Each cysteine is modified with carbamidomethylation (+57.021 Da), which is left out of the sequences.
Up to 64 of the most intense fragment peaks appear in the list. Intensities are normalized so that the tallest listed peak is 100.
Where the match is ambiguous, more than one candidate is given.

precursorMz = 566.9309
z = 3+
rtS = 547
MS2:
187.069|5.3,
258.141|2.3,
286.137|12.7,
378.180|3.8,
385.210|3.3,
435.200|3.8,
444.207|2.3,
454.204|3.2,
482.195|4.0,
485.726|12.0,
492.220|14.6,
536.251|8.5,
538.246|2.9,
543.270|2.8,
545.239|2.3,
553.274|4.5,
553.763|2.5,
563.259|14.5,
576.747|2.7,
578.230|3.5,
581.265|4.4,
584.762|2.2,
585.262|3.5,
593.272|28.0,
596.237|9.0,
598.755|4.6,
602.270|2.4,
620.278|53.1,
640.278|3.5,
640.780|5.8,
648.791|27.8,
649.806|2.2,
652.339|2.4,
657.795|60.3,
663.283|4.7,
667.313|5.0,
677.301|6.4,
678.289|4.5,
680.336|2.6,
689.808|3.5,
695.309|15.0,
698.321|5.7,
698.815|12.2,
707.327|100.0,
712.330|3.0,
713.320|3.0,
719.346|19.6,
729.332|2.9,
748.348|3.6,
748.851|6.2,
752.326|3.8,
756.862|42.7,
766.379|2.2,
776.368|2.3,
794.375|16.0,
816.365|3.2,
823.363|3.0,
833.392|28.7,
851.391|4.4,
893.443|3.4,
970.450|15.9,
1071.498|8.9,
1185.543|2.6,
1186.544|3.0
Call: GEVVENTHNVGAGGCAK
Confidence in the match: 99%
Chemical formula: C68H111N23O26S; Calculated monoisotopic mass: 1697.7791 Da; Precursor mass error: -4.9 ppm; Cleavages seen: 13 of 16; Protein match: Gastrokine-2 (GKN2, Q86XP6); Measured neutral mass: 1697.771 Da; Order not fixed by the main ion series: G1-E2, C15-K17
Peak labels:
ion	m/z
b(2)	187.069
a(3)	258.141
b(3)	286.137
y(3)	378.180
b(4)	385.210
y(4)	435.200
internal VENT	444.207
internal ENTH	482.195
y(10)^2	485.726
y(5)	492.220
y(11)^2	536.251
y(6)	563.259
y(12)-17^2	584.762
y(12)^2	593.272
y(7)	620.278
y(13)-18^2	648.791
y(13)^2	657.795
y(14)-18^2	698.321
y(14)-17^2	698.815
y(14)^2	707.327
y(8)	719.346
b(7)	729.332
y(15)-17^2	748.348
y(15)-17^2 M+1	748.851
y(15)^2	756.862
y(9)-17	816.365
y(9)	833.392
y(10)	970.450
y(11)	1071.498
y(12)	1185.543
y(12) M+1	1186.544

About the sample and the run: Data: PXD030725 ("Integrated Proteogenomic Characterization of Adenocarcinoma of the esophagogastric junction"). Sample: Homo sapiens. Sample details: material: esophagogastric junction tissue. The proteins were cleaved with trypsin. Spectra were acquired on autoflex.